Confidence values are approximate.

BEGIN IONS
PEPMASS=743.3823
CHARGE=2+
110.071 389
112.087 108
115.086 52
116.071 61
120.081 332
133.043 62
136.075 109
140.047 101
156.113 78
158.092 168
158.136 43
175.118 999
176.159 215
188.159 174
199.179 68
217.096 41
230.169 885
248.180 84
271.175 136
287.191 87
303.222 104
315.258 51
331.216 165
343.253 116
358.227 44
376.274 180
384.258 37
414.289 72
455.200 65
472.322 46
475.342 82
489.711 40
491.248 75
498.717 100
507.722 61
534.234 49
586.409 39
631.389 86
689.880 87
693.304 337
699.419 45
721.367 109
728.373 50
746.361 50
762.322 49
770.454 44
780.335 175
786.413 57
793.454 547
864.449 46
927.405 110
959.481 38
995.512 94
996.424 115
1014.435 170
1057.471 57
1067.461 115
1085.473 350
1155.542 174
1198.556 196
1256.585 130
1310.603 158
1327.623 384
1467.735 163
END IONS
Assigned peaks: 175.12 is y1 | 472.32 is y4 | 793.45 is y7 | 995.51 is y9 | 1155.54 is y10 | 331.22 is b1 | 491.25 is b2 | 693.30 is b4 | 780.34 is b5 | 927.41 is b6 | 1014.44 is b7 | 1085.47 is b8 | 1198.56 is b9 | 158.09 is y1-NH3 | 271.18 is y2-NH3 | 384.26 is y3-NH3 | 762.32 is b5-H2O | 996.42 is b7-H2O | 1067.46 is b8-H2O | 303.22 is a1 | 112.09 is imm R-NH3 | 120.08 is imm F | 133.04 is imm C(cam) | 230.17 is tag ion
Suggested sequence: (+229.16)-TC(+57.02)SDSFSALLR
Match probability: 99%
Could also be: nothing close
Formula: C60[13C]4H105N16[15N]O21S | Calculated mass: 1484.7496 Da | Explained intensity: 59% | Bonds covered: 9 of 10 | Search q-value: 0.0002 | Protein match: Autophagy-related protein 2 (NEMVEDRAFT_v1g128716, A7SRE0) | Location: 166-176 | Order not shown by the fragments: S3-D4

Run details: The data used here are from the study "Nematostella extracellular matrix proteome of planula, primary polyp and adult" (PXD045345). In terms of species, the sample is from Nematostella vectensis. Sample conditions: material: decellularized mesoglea (extracellular matrix). Proteins were digested with trypsin. The data come from Q Exactive.